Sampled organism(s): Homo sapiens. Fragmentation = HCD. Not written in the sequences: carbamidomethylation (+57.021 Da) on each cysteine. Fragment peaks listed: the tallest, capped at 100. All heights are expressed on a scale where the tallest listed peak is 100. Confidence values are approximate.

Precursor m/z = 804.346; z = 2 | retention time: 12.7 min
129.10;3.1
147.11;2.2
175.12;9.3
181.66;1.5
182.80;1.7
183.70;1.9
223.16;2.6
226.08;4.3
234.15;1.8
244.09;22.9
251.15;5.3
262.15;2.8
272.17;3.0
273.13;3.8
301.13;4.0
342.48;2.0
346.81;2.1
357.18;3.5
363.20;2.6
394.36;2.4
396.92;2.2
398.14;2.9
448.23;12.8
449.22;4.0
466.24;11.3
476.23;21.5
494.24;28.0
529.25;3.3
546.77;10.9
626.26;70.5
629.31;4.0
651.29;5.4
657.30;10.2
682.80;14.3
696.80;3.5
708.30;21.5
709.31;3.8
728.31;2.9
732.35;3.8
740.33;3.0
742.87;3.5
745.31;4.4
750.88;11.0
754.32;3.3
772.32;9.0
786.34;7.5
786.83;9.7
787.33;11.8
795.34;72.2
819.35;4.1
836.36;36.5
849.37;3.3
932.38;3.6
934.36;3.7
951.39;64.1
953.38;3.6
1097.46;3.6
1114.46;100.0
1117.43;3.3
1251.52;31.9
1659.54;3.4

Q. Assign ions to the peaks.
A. 175.12 is y1, 223.16 is internal LH-CO, 226.08 is b2-H2O, 244.09 is b2, 251.15 is internal LH, 262.15 is y2, 273.13 is internal HY-CO, 301.13 is internal HY, 357.18 is b3, 363.20 is y3, 466.24 is a4, 476.23 is b4-H2O, 494.24 is b4, 626.26 is y10++, 629.31 is a5, 651.29 is y5, 657.30 is b5, 682.80 is y11++, 754.32 is b6-H2O, 772.32 is b6, 795.34 is p-H2O++, 836.36 is y7, 934.36 is y8-NH3, 951.39 is y8, 1114.46 is y9, 1117.43 is b9, 1251.52 is y10

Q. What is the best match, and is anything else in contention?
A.
* ENLHYDQGCQTSR	0.99